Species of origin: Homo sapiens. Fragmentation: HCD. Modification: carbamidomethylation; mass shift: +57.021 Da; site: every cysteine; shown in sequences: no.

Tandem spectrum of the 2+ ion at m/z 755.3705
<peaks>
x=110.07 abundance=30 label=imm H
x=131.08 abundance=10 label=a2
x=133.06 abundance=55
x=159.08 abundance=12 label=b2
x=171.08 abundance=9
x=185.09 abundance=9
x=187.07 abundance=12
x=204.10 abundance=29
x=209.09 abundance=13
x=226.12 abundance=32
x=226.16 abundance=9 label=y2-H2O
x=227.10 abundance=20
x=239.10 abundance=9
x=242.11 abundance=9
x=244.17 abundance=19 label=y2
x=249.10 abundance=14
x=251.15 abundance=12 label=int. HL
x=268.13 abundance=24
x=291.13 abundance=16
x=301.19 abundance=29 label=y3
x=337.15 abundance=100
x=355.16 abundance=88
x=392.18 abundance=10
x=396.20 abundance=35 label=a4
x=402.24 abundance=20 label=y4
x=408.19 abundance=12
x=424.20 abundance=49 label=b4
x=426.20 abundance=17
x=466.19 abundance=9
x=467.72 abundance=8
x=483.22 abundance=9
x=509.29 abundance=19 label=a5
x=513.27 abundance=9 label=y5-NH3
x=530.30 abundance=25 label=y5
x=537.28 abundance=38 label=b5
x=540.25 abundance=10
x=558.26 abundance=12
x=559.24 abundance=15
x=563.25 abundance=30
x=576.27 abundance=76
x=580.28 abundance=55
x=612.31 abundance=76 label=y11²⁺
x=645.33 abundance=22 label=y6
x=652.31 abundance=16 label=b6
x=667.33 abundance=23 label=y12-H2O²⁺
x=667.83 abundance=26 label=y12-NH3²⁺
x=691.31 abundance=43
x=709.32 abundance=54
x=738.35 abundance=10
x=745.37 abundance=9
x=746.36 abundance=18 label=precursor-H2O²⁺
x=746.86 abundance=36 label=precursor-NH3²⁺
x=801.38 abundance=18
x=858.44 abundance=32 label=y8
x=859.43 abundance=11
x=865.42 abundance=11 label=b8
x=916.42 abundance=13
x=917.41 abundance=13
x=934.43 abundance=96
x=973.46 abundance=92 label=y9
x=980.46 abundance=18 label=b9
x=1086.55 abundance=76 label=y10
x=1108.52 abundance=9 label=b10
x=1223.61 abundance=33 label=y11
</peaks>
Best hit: SAQHLDNVDQTGPK [0.99]
Monoisotopic mass: 1508.7219 Da | Bond coverage: 10 of 13 | Protein: Ribosomal RNA-processing protein 8 (RRP8, O43159) | Position in protein: 144-157